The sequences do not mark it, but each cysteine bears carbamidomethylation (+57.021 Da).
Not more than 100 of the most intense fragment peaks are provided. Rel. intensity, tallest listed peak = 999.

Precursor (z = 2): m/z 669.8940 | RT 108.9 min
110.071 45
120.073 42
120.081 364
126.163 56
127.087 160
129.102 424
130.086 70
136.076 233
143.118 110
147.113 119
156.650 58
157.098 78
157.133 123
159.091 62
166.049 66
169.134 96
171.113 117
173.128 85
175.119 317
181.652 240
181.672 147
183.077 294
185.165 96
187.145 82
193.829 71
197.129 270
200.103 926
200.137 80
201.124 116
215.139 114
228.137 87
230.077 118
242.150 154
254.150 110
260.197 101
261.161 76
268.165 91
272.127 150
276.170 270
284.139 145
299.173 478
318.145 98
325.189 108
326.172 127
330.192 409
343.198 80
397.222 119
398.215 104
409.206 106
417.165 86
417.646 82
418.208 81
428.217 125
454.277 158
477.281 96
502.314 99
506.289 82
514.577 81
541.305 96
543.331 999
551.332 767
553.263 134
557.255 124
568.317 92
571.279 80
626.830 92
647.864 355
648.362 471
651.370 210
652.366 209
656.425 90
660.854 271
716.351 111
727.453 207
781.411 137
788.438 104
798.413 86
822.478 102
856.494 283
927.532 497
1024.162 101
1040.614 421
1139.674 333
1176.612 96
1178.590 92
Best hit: AQVLAEALPWLK (near certain, 99%)
Modifications: none | Chemical formula: C64H103N15O16 | Calculated mass: 1337.7707 Da | Error: +2.0 ppm | Intensity explained: 33% | Bond coverage: 8 of 11 | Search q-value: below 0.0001 | Neutral mass: 1337.773 Da
Fragment matches:
- y1, 147.113
- y2, 260.197
- y4, 543.331
- y6, 727.453
- y7, 856.494
- y8, 927.532
- y9, 1040.614
- b2, 200.103
- b3, 299.173
- y1-H2O, 129.102
- y1-NH3, 130.086
- b2-NH3, 183.077
- AEA internal, 272.127
- LPW internal, 397.222
- imm W, 159.091

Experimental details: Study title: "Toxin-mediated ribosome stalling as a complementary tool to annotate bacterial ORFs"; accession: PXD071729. Sample species: Mycobacterium tuberculosis H37Rv. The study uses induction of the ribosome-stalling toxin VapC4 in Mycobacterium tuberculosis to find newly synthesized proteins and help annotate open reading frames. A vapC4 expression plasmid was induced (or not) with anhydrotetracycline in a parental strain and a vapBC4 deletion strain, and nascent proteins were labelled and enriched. enzyme=trypsin. The instrument in this experiment was Orbitrap Eclipse.